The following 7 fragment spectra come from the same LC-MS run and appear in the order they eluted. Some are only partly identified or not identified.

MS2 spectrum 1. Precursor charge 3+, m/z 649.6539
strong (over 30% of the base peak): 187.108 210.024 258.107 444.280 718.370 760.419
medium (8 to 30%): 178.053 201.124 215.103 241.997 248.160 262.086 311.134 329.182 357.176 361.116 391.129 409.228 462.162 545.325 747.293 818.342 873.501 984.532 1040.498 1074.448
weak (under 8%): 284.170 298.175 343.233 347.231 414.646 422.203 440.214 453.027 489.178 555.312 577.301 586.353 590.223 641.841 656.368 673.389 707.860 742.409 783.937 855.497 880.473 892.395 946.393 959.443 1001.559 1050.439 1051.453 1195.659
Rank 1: DVVTDNFLC(+57.02)TGGKQPHR via the M+3 peak, 0.90
Matched intensity: 11% | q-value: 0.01
Fragment ions: 187.108 a2+, 215.103 b2+, 409.228 y3+, 577.301 y10++, 707.860 y12++, 880.473 y8+, 1040.498 y9+

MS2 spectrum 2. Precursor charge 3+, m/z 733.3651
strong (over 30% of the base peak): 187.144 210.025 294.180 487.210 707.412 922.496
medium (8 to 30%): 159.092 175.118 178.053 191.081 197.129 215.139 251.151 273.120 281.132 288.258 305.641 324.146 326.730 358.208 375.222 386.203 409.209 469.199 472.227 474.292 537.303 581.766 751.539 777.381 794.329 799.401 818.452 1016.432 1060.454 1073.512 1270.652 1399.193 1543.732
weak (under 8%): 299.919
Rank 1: YWHLSSDGNTLSQGIKDFK via the M+2 peak, 0.90
Matched intensity: 55% | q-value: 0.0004
Fragment ions: 159.092 imm W, 187.144 int(TL-CO), 197.129 int(TL-H2O), 215.139 int(TL), 251.151 int(HL), 273.120 int(GNT), 294.180 y2+, 324.146 int(WH), 386.203 int(GNTL), 409.209 y3+, 469.199 b3-H2O+, 487.210 b3+, 537.303 y4+, 707.412 y6+, 818.452 y7-NH3+, 922.496 y8+, 1060.454 b9+

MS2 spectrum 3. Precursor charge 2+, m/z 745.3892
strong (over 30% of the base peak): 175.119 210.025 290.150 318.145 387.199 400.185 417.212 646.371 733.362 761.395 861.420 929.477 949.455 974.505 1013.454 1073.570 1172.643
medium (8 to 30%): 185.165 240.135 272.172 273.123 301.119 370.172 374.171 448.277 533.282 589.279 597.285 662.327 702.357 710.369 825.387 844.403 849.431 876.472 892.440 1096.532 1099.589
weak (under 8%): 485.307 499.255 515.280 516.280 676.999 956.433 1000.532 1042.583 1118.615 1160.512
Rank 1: (+26.02)-QYVVLQAQFPDR, 0.55
Fragment ions: 175.119 y1+, 273.123 y2-NH3+, 301.119 b2-NH3+, 318.145 b2+, 370.172 y3-NH3+, 387.199 y3+, 400.185 b3-NH3+, 417.212 b3+, 499.255 b4-NH3+, 516.280 b4+, 662.327 y5+, 733.362 y6+, 844.403 y7-NH3+, 861.420 y7+, 974.505 y8+, 1073.570 y9+, 1172.643 y10+

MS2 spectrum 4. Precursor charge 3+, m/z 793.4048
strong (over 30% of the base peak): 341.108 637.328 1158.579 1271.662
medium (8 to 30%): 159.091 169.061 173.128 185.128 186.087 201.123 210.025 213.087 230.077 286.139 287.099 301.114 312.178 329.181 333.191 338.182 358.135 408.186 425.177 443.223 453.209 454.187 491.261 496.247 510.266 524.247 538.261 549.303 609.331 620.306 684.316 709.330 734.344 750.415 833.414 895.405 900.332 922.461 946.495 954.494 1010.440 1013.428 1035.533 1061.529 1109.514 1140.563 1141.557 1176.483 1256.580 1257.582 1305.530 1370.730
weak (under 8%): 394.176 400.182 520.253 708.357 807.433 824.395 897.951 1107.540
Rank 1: ANN(+0.98)GIIADTHVLPDIVNEGTWK, 0.98
Matched intensity: 61% | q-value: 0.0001
Fragment ions: 159.091 imm W, 169.061 b2-NH3+, 185.128 int(IA), 186.087 b2+, 213.087 int(PD), 230.077 int(NN(+0.98)), 286.139 int(N(+0.98)GI), 287.099 int(NN(+0.98)G), 301.114 b3+, 333.191 y2+, 338.182 int(THV), 341.108 b4-NH3+, 358.135 b4+, 400.182 int(NN(+0.98)GI), 425.177 int(ADTH), 453.209 b5-H2O+, 454.187 b5-NH3+, 491.261 y4+, 620.306 y5+, 637.328 b7-H2O+, 734.344 y6+, 833.414 y7+, 897.951 y16++, 946.495 y8+, 954.494 y17++, 1061.529 y9+, 1107.540 b11+, 1140.563 y10-H2O+, 1141.557 y10-NH3+, 1158.579 y10+, 1271.662 y11+, 1370.730 y12+

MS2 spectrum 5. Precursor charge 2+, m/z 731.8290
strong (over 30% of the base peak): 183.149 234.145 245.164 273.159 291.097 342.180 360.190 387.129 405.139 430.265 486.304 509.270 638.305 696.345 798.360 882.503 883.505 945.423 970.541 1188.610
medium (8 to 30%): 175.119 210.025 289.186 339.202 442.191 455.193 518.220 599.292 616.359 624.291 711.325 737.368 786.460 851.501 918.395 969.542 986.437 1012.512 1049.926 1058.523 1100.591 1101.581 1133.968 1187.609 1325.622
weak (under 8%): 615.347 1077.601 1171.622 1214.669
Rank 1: (+27.99)-DFNLFSSDGYAAK, 0.70
Fragment ions: 289.186 y3+, 291.097 b2+, 387.129 b3-H2O+, 405.139 b3+, 509.270 y5+, 518.220 b4+, 624.291 y6+, 711.325 y7+, 798.360 y8+, 945.423 y9+, 1058.523 y10+

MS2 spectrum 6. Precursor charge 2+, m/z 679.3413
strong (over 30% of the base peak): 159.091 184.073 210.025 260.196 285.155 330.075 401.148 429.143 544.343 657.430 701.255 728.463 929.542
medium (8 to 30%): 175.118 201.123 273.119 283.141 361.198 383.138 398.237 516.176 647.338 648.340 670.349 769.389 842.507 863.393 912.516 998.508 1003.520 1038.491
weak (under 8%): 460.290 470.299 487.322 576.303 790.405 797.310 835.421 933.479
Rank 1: C(+39.99)DAVSNALGNILK, 0.70
Fragment ions: 260.196 y2+, 273.119 int(SNA), 285.155 int(LGN), 330.075 b3+, 398.237 int(LGNI), 401.148 a4+, 429.143 b4+, 470.299 y4-NH3+, 487.322 y4+, 516.176 b5+, 544.343 y5+, 657.430 y6+, 701.255 b7+, 728.463 y7+, 797.310 b8-NH3+, 842.507 y8+, 912.516 y9-NH3+, 929.542 y9+

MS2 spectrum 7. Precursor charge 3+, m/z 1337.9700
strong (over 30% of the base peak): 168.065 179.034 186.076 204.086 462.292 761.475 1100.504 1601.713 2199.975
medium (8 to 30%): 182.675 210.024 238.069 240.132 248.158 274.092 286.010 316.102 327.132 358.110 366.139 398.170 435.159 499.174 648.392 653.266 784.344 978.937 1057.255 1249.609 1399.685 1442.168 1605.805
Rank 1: ASGN(+0.98)GEATLSVVTLYYALPEEKDSDC(+57.02)ESFDLSVTLTK via the M+1 peak, 0.60
Fragment ions: 248.158 y2+, 327.132 int(YY), 398.170 int(YYA), 462.292 y4+, 499.174 b6-H2O+, 648.392 y6+, 761.475 y7+, 784.344 b9-H2O+, 978.937 y17-NH3++, 1100.504 y19++, 1399.685 y12+, 1442.168 b27-H2O++, 1601.713 y14+, 2199.975 y19+

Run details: This sample is of Salmo salar origin. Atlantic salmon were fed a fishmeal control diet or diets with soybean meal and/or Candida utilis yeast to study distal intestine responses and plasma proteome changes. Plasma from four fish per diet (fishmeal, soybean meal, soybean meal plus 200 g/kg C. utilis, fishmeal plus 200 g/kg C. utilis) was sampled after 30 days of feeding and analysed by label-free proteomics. Conditions of this sample: material: blood plasma. Digestion: trypsin. Spectra from Q Exactive.